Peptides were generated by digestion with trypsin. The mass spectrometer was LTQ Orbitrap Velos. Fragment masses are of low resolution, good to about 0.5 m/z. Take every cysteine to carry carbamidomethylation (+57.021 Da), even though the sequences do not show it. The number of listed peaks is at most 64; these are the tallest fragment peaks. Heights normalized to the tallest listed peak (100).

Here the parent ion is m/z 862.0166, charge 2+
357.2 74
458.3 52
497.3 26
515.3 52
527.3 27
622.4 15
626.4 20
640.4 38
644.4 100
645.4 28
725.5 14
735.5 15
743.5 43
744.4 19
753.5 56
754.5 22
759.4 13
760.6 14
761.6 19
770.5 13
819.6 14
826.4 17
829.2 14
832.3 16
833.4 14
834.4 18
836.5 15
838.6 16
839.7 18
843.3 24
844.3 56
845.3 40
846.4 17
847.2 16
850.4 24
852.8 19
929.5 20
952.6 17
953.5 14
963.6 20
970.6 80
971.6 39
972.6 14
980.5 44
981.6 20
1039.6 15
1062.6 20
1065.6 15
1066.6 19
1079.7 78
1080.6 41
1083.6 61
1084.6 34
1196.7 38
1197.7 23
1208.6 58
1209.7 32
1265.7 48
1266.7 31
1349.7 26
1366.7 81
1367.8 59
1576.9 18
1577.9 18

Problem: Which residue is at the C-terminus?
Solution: Lysine, written K.

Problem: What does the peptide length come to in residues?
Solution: It contains 16 residues.

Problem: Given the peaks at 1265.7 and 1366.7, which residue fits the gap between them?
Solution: It works out to 101.0, which fits threonine (T) (residue mass 101.0).

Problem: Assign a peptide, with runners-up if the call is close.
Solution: AITQLILNLVEGTPIK - 99%

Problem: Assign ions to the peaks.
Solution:
357.2 → y3
458.3 → y4
497.3 → y5-H2O
515.3 → y5
527.3 → b5
622.4 → b6-H2O
626.4 → y6-H2O
640.4 → b6
644.4 → y6
645.4 → y6+i
725.5 → a7 or y7-H2O
735.5 → b7-H2O
743.5 → y7
744.4 → y7+i
753.5 → b7
754.5 → b7+i
838.6 → y8-H2O
952.6 → y9-H2O or a9
963.6 → b9-NH3
970.6 → y9
971.6 → y9+i
980.5 → b9
981.6 → b9+i
1062.6 → b10-NH3
1065.6 → y10-H2O
1079.7 → b10
1080.6 → b10+i
1083.6 → y10
1084.6 → y10+i
1196.7 → y11
1197.7 → y11+i
1208.6 → b11
1209.7 → b11+i
1265.7 → b12
1266.7 → b12+i
1349.7 → b13-NH3
1366.7 → b13
1367.8 → b13+i
1576.9 → b15
1577.9 → b15+i

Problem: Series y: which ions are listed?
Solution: y3, y4, y5, y6, y7, y9, y10 and y11.

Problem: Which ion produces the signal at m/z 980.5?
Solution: m/z 980.5 is due to b9, that is, the first 9 residues (AITQLILNL), charge 1+.

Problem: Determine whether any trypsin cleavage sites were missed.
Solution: There are none.

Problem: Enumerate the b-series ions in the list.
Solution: b5, b6, b7, b9, b10, b11, b12, b13 and b15.